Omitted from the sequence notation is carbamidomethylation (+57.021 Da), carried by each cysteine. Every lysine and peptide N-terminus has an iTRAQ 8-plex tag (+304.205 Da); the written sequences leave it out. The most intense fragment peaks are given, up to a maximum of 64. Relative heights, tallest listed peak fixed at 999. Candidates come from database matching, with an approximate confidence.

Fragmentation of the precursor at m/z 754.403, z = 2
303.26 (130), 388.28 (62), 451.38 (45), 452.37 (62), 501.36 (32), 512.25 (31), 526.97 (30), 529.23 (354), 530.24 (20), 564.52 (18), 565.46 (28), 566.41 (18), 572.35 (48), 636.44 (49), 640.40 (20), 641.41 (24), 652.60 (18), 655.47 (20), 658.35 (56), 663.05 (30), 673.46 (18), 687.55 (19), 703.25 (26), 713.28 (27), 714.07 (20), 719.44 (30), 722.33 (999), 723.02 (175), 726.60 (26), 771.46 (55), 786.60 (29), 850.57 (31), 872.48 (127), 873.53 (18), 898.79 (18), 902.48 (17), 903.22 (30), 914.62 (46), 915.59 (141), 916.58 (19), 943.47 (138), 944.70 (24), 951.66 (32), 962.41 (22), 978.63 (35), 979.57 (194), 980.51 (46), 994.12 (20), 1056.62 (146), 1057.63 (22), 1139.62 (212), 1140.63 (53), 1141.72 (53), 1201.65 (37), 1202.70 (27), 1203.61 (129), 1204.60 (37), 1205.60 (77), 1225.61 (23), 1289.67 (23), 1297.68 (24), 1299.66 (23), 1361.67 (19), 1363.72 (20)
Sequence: M[+15.9949]LATLEPEQR
Certainty: very strong
Alternative assignments: nothing close
Modifications: oxidation on M1; Theoretical neutral mass: 1506.8019 Da; Share of listed intensity explained: 38%; Cleavages seen: 7 of 9; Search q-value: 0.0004
Fragment matches: 303.26 -> y2, 452.37 -> b1, 512.25 -> y4-NH3, 529.23 -> y4, 530.24 -> y4 13C, 565.46 -> b2, 636.44 -> b3, 641.41 -> y5-NH3, 658.35 -> y5, 719.44 -> b4-H2O, 771.46 -> y6, 850.57 -> b5, 872.48 -> y7, 873.53 -> y7 13C, 943.47 -> y8, 951.66 -> a6, 979.57 -> b6, 980.51 -> b6 13C, 1056.62 -> y9, 1057.63 -> y9 13C, 1205.60 -> b8

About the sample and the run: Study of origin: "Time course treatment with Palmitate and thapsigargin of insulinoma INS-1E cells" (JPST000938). The sample was prepared from Rattus rattus. The sample: material: INS-1E insulinoma cells; strain: INS-1E. Enzyme: trypsin. Note that the data were acquired on LTQ Orbitrap Velos with CID fragmentation. Low-resolution MS/MS; allow 0.5 m/z on fragment masses.